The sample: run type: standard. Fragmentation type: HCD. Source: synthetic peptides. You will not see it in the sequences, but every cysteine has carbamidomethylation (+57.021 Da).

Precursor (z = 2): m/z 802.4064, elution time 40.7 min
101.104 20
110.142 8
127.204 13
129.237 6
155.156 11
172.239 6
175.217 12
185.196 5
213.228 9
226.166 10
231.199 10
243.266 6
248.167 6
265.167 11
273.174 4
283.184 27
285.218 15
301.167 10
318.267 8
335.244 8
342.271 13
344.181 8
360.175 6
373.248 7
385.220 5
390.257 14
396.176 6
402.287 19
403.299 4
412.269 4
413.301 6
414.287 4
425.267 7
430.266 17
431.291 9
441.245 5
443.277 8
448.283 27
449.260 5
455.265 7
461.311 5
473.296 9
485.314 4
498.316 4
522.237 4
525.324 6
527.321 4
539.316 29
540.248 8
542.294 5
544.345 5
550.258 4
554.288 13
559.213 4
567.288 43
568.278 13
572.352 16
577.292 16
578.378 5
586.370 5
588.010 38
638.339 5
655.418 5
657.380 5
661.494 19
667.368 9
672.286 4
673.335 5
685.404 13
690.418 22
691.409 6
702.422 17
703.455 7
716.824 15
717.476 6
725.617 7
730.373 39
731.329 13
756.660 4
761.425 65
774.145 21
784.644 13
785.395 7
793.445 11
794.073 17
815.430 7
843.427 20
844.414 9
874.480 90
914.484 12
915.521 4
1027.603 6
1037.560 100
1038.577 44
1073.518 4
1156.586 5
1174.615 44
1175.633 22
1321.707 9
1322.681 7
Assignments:
577.292 y4
874.480 y7 +IAL
1037.560 y8 +Y
1174.615 y9 +H
1321.707 y10 +F
843.427 b7
1156.586 b10 +ALE
673.335 y5-17
815.430 a7
ID: GPQFHYIALELCR 90%
Precursor mass error: +0.4 ppm
Explained intensity: 22%
Bond coverage: 7 of 12
Precursor neutral mass: 1602.798 Da
Order not shown by the fragments: G1-Q3, A8-L9, L11-R13